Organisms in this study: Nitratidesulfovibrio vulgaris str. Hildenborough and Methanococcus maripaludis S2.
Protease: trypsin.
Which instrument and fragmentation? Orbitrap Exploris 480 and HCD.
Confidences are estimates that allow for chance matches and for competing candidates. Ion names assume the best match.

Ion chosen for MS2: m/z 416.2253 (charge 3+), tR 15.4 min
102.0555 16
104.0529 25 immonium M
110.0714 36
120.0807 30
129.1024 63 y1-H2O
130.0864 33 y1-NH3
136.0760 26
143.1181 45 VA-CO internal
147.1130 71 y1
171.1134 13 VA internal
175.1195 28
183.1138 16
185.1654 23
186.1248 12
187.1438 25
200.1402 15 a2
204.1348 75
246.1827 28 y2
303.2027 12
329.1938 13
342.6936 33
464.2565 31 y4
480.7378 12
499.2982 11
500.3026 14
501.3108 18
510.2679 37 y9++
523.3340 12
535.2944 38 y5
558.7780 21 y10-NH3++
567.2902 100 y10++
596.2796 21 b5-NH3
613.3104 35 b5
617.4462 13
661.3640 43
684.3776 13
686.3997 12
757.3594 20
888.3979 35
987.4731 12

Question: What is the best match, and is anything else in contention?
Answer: LNDRNVASMVK, firm

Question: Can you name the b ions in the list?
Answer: b5.

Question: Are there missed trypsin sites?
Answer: Missed sites: 1, after R4.

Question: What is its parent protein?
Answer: O-phosphoserine--tRNA(Cys) ligase (sepS, Q6LZE1, Methanococcus maripaludis), residues 348 to 358.